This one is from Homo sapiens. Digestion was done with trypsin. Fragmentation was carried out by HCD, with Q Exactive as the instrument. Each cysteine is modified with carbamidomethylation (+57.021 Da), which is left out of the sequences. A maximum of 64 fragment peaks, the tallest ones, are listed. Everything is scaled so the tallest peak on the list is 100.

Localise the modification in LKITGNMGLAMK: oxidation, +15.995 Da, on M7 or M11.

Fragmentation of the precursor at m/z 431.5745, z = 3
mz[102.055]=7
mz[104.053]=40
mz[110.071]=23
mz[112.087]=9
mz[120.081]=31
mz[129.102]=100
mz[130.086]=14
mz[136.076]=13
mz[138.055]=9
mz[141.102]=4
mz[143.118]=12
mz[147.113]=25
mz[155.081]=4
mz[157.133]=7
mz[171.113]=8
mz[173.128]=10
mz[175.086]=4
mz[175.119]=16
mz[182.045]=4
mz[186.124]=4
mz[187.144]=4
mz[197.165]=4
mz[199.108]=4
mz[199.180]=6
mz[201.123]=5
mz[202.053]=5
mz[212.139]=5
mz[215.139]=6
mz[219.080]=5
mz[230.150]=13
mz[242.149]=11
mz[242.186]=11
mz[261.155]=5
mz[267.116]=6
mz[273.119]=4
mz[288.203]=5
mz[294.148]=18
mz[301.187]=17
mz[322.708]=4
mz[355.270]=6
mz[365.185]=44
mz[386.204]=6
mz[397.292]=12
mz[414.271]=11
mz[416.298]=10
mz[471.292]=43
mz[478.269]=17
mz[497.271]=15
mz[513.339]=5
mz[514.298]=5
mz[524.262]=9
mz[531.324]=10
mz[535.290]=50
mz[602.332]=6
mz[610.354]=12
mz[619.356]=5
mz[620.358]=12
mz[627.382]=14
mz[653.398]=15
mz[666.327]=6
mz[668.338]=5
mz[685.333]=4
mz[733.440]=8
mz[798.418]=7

Site: M11. Peptide: LKITGNMGLAM[Oxidation]K. y2 at 294.148, y3 at 365.185 and y5 at 535.290 can be matched with the modification on M11, but not with it on M7.

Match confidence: secure
Annotation: 147.113 y1, 294.148 y2, 365.185 y3, 478.269 y4, 535.290 y5, 666.327 y6, 242.186 b2, 355.270 b3, 513.339 b5, 627.382 b6, 129.102 y1-H2O, 130.086 y1-NH3, 230.150 y2-CH4SO, 301.187 y3-CH4SO, 414.271 y4-CH4SO, 471.292 y5-CH4SO, 602.332 y6-CH4SO, 610.354 b6-NH3, 798.418 b8-NH3, 242.149 internal-GLA, 273.119 internal-TGN, 386.204 internal-ITGN, 104.053 M immonium